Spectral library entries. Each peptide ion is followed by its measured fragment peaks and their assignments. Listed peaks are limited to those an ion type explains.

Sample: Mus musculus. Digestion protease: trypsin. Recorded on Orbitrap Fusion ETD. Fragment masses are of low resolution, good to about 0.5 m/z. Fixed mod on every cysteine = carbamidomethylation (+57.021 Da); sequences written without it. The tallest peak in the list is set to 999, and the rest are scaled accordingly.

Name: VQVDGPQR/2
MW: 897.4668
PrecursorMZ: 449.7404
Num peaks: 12
211.07 31 b2-NH3
228.13 102 b2
327.14 46 b3
400.38 999 y7 2+ or y3
440.98 329 p-H2O 2+
457.20 45 y4
572.28 129 y5
573.27 43 y5 isotope
671.32 275 y6
672.31 131 y6 isotope
724.31 23 b7
799.34 38 y7
Match confidence: firm, 99%

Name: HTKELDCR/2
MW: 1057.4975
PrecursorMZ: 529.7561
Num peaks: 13
175.11 36 y1
239.14 59 b2
335.15 797 y2
450.01 39 y3
461.29 80 y7 2+
520.59 999 p-H2O 2+
692.26 78 y5
706.29 199 b6-H2O
724.32 731 b6
725.28 234 b6 isotope
820.43 215 y6
821.37 69 y6 isotope
921.47 60 y7
Match confidence: firm, 99%

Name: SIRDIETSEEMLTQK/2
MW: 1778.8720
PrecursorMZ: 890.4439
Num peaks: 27
376.20 243 y3
620.44 345 y5
714.37 541 b6
749.34 204 y6
815.46 287 b7
860.49 256 y7-H2O
881.63 999 p-H2O 2+
965.45 248 y8
1031.46 550 b9
1032.51 201 b9 isotope
1066.51 387 y9
1067.57 313 y9 isotope
1160.54 957 b10
1161.57 445 b10 isotope
1195.52 363 y10
1291.53 766 b11
1292.51 392 b11 isotope
1308.59 221 y11
1376.67 170 a12
1404.61 780 b12
1405.64 572 b12 isotope
1423.62 171 y12
1487.60 235 b13-H2O
1505.67 423 b13
1506.62 308 b13 isotope
1633.76 269 b14
1634.75 271 b14 isotope
Match confidence: firm, 99%